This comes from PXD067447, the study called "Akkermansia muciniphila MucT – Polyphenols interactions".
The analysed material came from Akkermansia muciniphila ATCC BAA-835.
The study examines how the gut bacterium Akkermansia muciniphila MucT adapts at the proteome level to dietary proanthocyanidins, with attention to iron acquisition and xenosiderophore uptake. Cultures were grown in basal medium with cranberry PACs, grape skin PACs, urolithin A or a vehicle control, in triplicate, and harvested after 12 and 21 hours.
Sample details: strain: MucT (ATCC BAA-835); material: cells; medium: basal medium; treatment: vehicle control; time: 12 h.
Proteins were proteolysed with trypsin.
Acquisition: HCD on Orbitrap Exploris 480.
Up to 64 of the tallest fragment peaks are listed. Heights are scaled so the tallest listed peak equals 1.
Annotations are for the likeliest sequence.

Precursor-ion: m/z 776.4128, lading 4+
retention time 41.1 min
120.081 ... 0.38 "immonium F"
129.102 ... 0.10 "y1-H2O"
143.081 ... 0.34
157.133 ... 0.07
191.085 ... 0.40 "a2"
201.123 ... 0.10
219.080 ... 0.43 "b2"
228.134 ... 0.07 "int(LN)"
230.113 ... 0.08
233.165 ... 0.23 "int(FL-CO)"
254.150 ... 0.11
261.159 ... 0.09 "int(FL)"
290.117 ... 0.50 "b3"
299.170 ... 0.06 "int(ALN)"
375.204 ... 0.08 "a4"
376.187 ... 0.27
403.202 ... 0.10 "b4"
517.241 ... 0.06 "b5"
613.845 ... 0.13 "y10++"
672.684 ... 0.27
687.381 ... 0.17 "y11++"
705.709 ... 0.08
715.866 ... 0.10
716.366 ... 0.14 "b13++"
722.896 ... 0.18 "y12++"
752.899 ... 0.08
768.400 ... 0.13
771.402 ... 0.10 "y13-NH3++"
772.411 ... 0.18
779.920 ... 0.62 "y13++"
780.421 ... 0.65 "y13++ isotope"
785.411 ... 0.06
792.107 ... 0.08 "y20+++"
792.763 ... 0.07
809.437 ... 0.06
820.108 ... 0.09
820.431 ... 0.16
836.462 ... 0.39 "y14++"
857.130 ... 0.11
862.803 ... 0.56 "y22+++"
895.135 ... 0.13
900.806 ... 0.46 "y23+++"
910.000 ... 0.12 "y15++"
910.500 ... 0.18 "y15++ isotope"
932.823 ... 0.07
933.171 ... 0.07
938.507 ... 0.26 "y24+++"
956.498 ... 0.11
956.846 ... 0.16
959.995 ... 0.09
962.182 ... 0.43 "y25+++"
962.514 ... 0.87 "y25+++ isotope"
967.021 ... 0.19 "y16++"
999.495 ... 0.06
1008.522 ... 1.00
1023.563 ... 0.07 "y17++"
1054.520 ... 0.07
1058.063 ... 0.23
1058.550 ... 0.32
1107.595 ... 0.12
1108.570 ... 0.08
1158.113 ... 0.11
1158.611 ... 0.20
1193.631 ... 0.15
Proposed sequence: SMALNPDRATLNFLNAFPEEIRLRGEK 0.99
Molecular formula: C136H220N40O41S | Theoretical neutral mass: 3101.6080 Da | Error: +4.5 ppm | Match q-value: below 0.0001 | From protein: Non-specific serine/threonine protein kinase (Amuc_1769, B2UMN1) | Location: 2-28 | Species: Akkermansia muciniphila | Order not fixed by the main ion series: S1-M2, P6-D7, R8-T10, P18-K27